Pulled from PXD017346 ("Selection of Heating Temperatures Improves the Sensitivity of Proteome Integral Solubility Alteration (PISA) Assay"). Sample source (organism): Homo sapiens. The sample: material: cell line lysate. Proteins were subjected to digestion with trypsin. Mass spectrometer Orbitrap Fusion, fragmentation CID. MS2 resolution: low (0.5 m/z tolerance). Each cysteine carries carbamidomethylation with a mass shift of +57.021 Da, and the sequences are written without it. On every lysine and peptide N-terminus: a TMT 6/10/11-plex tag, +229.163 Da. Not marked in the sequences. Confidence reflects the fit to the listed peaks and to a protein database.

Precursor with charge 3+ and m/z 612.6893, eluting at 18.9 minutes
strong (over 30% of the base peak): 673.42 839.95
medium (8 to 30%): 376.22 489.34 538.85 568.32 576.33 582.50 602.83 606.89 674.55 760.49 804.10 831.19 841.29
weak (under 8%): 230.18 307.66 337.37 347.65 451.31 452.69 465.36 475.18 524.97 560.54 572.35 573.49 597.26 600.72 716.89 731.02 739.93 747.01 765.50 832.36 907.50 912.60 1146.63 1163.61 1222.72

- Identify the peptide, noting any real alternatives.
  NNRPAFFSPSLK [99%]

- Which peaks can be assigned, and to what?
  307.66 is b3++, 337.37 is y4++, 376.22 is y1, 465.36 is b6++, 489.34 is y2, 538.85 is b7++, 573.49 is b8-H2O++, 576.33 is y3, 582.50 is b8++, 597.26 is b3-NH3, 602.83 is y9-H2O++, 606.89 is prec-H2O+++, 673.42 is y4, 731.02 is b11++, 747.01 is y11++, 760.49 is y5, 765.50 is b5-NH3, 907.50 is y6, 1146.63 is b8-NH3, 1163.61 is b8, 1222.72 is y9

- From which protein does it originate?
  Uncharacterized protein KIAA0930 (KIAA0930, Q6ICG6), residues 297 to 308.